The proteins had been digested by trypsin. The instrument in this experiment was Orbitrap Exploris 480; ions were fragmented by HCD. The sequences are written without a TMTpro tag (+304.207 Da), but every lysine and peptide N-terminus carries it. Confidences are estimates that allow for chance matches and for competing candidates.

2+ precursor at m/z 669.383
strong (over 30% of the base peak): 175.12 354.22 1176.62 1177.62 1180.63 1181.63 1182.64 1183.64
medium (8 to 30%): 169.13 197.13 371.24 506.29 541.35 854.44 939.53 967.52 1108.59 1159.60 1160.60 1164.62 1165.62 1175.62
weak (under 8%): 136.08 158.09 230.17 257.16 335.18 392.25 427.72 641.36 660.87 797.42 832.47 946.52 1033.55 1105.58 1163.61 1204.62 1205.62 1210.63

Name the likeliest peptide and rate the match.
SNYQGLPVR
Confidence: 0.99

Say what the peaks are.
136.08,imm. Y
158.09,y1-NH3
175.12,y1
257.16,y2-NH3
354.22,y3-NH3
371.24,y3
392.25,b1
506.29,b2
541.35,y5
641.36,a3
660.87,parent-NH3(2+)
797.42,b4
832.47,y7
854.44,b5
939.53,a6
946.52,y8
967.52,b6

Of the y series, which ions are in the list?
y1, y3, y5, y7 and y8.

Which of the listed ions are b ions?
b1, b2, b4, b5 and b6.

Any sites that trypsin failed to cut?
No.